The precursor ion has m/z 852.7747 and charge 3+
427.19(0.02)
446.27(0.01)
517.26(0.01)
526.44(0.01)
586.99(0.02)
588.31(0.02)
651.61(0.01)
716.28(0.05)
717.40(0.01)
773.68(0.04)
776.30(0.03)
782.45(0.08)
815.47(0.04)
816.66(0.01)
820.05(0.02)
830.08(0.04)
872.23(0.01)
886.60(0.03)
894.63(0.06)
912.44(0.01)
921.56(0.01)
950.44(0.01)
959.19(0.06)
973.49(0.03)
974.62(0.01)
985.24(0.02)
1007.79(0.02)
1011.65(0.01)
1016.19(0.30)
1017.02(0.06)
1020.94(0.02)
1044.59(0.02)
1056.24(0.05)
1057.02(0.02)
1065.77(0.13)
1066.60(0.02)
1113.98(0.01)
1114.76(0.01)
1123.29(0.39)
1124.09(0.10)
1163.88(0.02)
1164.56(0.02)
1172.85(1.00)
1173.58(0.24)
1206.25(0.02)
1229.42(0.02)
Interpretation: TIVEVNQEIDEDLASAIQAAGIEK
ID confidence: fairly confident, 90%
Other contenders: none found
Modifications: none; Chemical formula: C109H182N28O42; Theoretical neutral mass: 2555.2966 Da; Share of listed intensity explained: 6%; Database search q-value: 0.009; Protein: DNA-directed RNA polymerase subunit beta' (rpoC, A0A7W8E2M8); Location: 856-879
Peak labels:
588.31	y6
716.28	y7
1056.24	b20(2+)
776.30	b14-H2O(2+)
820.05	b15-H2O(2+)
717.40	y7 iso1

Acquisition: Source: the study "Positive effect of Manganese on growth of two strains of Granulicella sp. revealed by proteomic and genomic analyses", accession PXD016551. The sample was taken from Granulicella sp. The study tests how manganese, the trace element that best enhanced growth, changes the cytosolic proteome of two Acidobacteria strains (Granulicella sp. 5B5 and WH15) isolated from decaying wood. Cultures grown in PSYL5 medium with MnCl2 or without trace elements were harvested at day 4 in triplicate, and protein lanes were cut into gel slices for LC-MS/MS. Recorded for this sample: strain: 5B5; genome: CP046444; material: cells (cytosolic protein extract); time: day 4 of growth; medium: PSYL5 medium. Proteolysis: trypsin. Which instrument and fragmentation? LTQ Orbitrap Velos and CID. Fragment m/z values are accurate only to about 0.5.